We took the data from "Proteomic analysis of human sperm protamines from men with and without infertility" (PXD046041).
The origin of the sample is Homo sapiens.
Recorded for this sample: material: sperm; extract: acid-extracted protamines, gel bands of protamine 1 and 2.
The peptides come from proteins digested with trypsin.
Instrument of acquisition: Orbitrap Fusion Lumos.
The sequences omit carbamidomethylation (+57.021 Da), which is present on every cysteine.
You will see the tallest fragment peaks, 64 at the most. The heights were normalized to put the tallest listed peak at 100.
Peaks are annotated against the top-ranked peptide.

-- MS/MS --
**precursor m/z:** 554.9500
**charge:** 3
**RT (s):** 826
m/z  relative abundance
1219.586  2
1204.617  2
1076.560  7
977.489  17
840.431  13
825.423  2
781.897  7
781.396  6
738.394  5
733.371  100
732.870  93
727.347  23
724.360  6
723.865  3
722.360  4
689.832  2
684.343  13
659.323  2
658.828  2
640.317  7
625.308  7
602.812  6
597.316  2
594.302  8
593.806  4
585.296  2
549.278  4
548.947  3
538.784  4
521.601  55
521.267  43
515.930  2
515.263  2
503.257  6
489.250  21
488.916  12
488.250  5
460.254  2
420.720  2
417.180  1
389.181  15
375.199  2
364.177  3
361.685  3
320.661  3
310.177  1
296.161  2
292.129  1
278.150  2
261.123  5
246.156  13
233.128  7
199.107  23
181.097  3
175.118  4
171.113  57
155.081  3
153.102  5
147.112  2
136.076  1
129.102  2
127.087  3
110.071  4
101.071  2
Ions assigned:
175.118  y1
246.156  y2
375.199  y3
503.257  y4
640.317  y5
320.661  y5²⁺
727.347  y6
364.177  y6²⁺
840.431  y7
420.720  y7²⁺
977.489  y8
489.250  y8²⁺
1076.560  y9
538.784  y9²⁺
1204.617  y10
602.812  y10²⁺
684.343  y11²⁺
732.870  y12²⁺
488.916  y12³⁺
781.396  y13²⁺
521.267  y13³⁺
199.107  b2
296.161  b3
593.806  y10-H2O²⁺
594.302  y10-NH3²⁺
723.865  y12-H2O²⁺
724.360  y12-NH3²⁺
181.097  b2-H2O
278.150  b3-H2O
171.113  a2
548.947  precursor-H2O³⁺
549.278  precursor-NH3³⁺
233.128  int(PY-CO)
261.123  int(PY)
292.129  int(YQ)
389.181  int(PYQ)
488.250  int(PYQV)
625.308  int(PYQVH)
722.360  int(PPYQVH)
738.394  int(PYQVHI)
101.071  immonium Q
110.071  immonium H
136.076  immonium Y
521.601  y13³⁺ 13C
733.371  y12²⁺ 13C
781.897  y13²⁺ 13C
Suggested sequence: TPPYQVHISHQEAR
Posterior probability: 0.99
Modifications: none; Molecular formula: C73H111N23O22; Theoretical neutral mass: 1661.8274 Da; Mass error: +0.5 ppm; Matched intensity: 94%; Observed mass: 1661.828 Da